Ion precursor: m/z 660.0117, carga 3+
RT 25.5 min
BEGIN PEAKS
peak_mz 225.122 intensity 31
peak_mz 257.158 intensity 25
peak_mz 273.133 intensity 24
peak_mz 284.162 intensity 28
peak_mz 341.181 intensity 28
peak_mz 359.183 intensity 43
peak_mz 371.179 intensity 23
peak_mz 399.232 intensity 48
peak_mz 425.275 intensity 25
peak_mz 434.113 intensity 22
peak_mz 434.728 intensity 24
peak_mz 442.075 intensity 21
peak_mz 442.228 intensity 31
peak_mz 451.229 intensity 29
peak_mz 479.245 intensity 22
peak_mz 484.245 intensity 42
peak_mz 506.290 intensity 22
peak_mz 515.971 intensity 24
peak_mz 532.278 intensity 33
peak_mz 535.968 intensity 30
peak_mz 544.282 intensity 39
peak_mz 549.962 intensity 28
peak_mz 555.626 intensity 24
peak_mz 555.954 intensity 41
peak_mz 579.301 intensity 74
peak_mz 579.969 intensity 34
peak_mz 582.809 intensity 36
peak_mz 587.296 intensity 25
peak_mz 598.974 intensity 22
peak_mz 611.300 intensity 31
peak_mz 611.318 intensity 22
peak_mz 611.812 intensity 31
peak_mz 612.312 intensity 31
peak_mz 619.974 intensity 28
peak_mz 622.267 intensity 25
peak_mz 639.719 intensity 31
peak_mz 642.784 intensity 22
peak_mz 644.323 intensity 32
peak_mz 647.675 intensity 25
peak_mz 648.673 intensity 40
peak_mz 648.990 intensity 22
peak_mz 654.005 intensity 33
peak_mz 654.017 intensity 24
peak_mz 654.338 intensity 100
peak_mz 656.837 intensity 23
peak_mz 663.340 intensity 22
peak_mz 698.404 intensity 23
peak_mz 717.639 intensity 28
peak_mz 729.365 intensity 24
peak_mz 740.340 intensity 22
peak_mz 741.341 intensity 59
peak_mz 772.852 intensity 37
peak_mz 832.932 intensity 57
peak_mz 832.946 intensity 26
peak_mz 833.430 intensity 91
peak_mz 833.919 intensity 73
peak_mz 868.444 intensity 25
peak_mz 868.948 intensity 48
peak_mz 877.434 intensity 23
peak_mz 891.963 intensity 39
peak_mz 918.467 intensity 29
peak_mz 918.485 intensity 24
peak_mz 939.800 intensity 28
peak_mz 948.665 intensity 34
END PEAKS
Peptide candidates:
  ELAPDKLPFVQENGRHQ | 0.90
PTMs: none | Molecular formula: C87H136N26O27 | Theoretical neutral mass: 1977.0068 Da | Backbone bonds with an ion: 6 of 16 | Taxon: Mus musculus | Precursor neutral mass: 1977.013 Da | Order not fixed by the main ion series: E1-L2, P4-K6, L7-F9, V10-Q11, N13-Q17
Fragment assignments:
BEGIN PEAKS
peak_mz 225.122 intensity 31 ion b2-H2O
peak_mz 257.158 intensity 25 ion ?
peak_mz 273.133 intensity 24 ion ?
peak_mz 284.162 intensity 28 ion ?
peak_mz 341.181 intensity 28 ion ?
peak_mz 359.183 intensity 43 ion ?
peak_mz 371.179 intensity 23 ion ?
peak_mz 399.232 intensity 48 ion ?
peak_mz 425.275 intensity 25 ion ?
peak_mz 434.113 intensity 22 ion ?
peak_mz 434.728 intensity 24 ion ?
peak_mz 442.075 intensity 21 ion ?
peak_mz 442.228 intensity 31 ion ?
peak_mz 451.229 intensity 29 ion ?
peak_mz 479.245 intensity 22 ion y4-H2O
peak_mz 484.245 intensity 42 ion y8^2+
peak_mz 506.290 intensity 22 ion ?
peak_mz 515.971 intensity 24 ion ?
peak_mz 532.278 intensity 33 ion ?
peak_mz 535.968 intensity 30 ion ?
peak_mz 544.282 intensity 39 ion ?
peak_mz 549.962 intensity 28 ion ?
peak_mz 555.626 intensity 24 ion ?
peak_mz 555.954 intensity 41 ion ?
peak_mz 579.301 intensity 74 ion y15^3+
peak_mz 579.969 intensity 34 ion ?
peak_mz 582.809 intensity 36 ion ?
peak_mz 587.296 intensity 25 ion ?
peak_mz 598.974 intensity 22 ion ?
peak_mz 611.300 intensity 31 ion y5
peak_mz 611.318 intensity 22 ion b11-NH3^2+
peak_mz 611.812 intensity 31 ion ?
peak_mz 612.312 intensity 31 ion ?
peak_mz 619.974 intensity 28 ion ?
peak_mz 622.267 intensity 25 ion ?
peak_mz 639.719 intensity 31 ion ?
peak_mz 642.784 intensity 22 ion ?
peak_mz 644.323 intensity 32 ion ?
peak_mz 647.675 intensity 25 ion ?
peak_mz 648.673 intensity 40 ion ?
peak_mz 648.990 intensity 22 ion ?
peak_mz 654.005 intensity 33 ion p-H2O^3+
peak_mz 654.017 intensity 24 ion ?
peak_mz 654.338 intensity 100 ion b6
peak_mz 656.837 intensity 23 ion ?
peak_mz 663.340 intensity 22 ion ?
peak_mz 698.404 intensity 23 ion ?
peak_mz 717.639 intensity 28 ion ?
peak_mz 729.365 intensity 24 ion ?
peak_mz 740.340 intensity 22 ion y6
peak_mz 741.341 intensity 59 ion ?
peak_mz 772.852 intensity 37 ion ?
peak_mz 832.932 intensity 57 ion y14^2+
peak_mz 832.946 intensity 26 ion ?
peak_mz 833.430 intensity 91 ion y14^2+ isotope
peak_mz 833.919 intensity 73 ion ?
peak_mz 868.444 intensity 25 ion y15^2+
peak_mz 868.948 intensity 48 ion y15^2+ isotope
peak_mz 877.434 intensity 23 ion ?
peak_mz 891.963 intensity 39 ion ?
peak_mz 918.467 intensity 29 ion ?
peak_mz 918.485 intensity 24 ion ?
peak_mz 939.800 intensity 28 ion ?
peak_mz 948.665 intensity 34 ion ?
END PEAKS

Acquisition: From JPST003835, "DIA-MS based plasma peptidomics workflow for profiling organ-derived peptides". Origin (species): Mus musculus. Conditions of this sample: material: plasma; extract: endogenous peptide extract. The samples were not digested with a protease. Spectra were acquired on timsTOF HT.